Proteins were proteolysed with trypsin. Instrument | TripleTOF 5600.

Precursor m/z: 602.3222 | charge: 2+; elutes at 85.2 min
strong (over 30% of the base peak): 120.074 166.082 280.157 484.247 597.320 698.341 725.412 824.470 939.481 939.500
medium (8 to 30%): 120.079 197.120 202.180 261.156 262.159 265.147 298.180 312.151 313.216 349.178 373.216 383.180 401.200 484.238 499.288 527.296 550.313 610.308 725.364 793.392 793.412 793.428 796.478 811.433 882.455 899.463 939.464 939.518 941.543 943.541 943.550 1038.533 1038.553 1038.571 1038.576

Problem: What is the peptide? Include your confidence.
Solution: VDPVTGEIAGVF
Confidence in the match: high, 99%
Other candidates: nothing close

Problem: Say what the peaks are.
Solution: 793.41: y8, 312.15: b3, 698.34: b7, 811.43: b8, 882.46: b9, 939.48: b10, 1038.55: b11, 120.08: Imm-F